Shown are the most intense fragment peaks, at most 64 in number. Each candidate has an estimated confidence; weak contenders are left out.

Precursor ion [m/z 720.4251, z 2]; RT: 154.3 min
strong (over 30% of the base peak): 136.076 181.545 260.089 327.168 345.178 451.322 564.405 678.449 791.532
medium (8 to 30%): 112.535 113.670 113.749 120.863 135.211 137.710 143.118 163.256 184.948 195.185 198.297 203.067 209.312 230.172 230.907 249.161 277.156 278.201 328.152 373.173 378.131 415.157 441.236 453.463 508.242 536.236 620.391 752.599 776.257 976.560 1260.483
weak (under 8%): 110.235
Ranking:
  SDGIYIINLK[TMTpro] - near certain, 99%
Mods: a TMTpro tag on K10; Molecular formula: C60[13C]7H111N13[15N]2O19; Monoisotopic mass: 1438.8356 Da; Precursor mass error: +0.0 ppm; Matched intensity: 52%; Bond coverage: 8 of 9; Taxon: Mus musculus
What each peak is:
451.32,y1
564.41,y2
678.45,y3
791.53,y4
203.07,b2
260.09,b3
373.17,b4
536.24,b5
345.18,a4
508.24,a5
249.16,int IY-CO
277.16,int IY
136.08,imm. Y

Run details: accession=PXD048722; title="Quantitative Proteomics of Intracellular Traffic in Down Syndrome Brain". The sample was prepared from Mus musculus. Sample details: strain: Ts65Dn x B6C3F1 offspring; material: cerebral cortex synaptic fraction; extract: Triton-insoluble synaptic fraction. The digesting enzyme was trypsin. Which instrument? Orbitrap Fusion.